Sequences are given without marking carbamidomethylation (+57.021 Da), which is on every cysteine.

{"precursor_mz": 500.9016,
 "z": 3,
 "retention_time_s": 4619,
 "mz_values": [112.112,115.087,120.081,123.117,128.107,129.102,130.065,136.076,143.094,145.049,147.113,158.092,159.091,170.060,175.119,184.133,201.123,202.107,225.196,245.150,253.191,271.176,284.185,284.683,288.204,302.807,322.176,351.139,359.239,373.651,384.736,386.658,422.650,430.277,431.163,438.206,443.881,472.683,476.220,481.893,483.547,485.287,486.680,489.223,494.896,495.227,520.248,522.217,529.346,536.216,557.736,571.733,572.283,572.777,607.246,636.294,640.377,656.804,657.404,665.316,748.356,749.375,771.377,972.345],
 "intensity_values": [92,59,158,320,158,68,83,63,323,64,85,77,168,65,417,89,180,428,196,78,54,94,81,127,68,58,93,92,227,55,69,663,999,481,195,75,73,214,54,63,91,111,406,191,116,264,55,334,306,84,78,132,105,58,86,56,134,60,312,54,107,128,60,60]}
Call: GNWGYLDQVAALR and a calcium ion in place of two protons (+37.947 Da), position not fixed by the fragments, 0.90
Observed mass: 1499.683 Da
Fragment matches:
175.119  y1
288.204  y2
359.239  y3
430.277  y4
529.346  y5
657.404  y6
665.316  y11^2+
443.881  y11^3+
481.893  y12^3+
972.345  b8
158.092  y1-NH3
271.176  y2-NH3
640.377  y6-NH3
656.804  y11-NH3^2+
494.896  precursor-H2O^3+
495.227  precursor-NH3^3+
136.076  imm(Y)
159.091  imm(W)

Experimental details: Sample organism: Mus musculus. The sample: strain: C57BL/6; material: jejunum enterocytes. Digested with trypsin. Fragmentation was done with HCD.